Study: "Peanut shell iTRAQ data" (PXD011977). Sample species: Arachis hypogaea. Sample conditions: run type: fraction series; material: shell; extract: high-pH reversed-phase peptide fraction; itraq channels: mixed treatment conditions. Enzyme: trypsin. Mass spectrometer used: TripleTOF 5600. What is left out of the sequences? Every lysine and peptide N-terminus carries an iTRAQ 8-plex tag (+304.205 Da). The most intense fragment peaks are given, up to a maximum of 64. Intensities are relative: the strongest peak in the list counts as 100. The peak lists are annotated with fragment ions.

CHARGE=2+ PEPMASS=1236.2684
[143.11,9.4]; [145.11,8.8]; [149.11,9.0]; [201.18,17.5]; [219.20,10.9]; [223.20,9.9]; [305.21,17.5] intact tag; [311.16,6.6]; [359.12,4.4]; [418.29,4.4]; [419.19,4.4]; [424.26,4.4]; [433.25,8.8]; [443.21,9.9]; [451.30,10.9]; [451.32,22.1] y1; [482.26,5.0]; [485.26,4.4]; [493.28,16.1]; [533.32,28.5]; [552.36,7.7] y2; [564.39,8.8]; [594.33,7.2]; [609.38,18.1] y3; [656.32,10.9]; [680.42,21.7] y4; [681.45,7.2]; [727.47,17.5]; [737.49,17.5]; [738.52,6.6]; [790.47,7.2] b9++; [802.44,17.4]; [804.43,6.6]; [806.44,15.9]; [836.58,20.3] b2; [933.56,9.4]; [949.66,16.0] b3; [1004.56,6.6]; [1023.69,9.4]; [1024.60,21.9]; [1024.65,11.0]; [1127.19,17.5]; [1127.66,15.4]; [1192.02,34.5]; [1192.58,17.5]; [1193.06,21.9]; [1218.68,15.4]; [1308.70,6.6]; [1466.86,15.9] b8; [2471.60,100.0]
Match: KVITLDMGLLVAGTK
Certainty: confident, 99%
Mods: only the fixed ones; Error: -4.1 ppm; Bonds covered: 8 of 14; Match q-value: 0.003; Precursor neutral mass: 2470.522 Da